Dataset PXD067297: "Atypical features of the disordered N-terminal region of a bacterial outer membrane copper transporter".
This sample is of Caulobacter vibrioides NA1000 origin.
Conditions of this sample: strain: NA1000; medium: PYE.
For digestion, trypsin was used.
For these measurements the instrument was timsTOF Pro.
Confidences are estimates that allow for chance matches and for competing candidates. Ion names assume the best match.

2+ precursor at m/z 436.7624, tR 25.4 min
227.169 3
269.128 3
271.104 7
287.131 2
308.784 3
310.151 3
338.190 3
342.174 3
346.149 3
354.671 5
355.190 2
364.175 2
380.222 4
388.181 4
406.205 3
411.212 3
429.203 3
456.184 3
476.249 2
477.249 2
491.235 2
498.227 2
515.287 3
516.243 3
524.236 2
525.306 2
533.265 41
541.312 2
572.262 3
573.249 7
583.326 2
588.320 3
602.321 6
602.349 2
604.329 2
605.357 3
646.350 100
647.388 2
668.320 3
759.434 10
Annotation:
476.249 → y4
533.265 → y5 +G
646.350 → y6 +L
759.434 → y7 +I
380.222 → y7(2+)
287.131 → y2-17
388.181 → y3-17
516.243 → y5-17
Assignment: LILGATER
Probability: 99%
Theoretical neutral mass: 871.5127 Da; Precursor mass error: -2.8 ppm; Share of listed intensity explained: 63%; Bond coverage: 4 of 7; From protein: DUF2336 domain-containing protein (CCNA_02408, A0A0H3CC06); Position in protein: 220-227; Protein's organism: Caulobacter vibrioides; Termini: one end was not made by the enzyme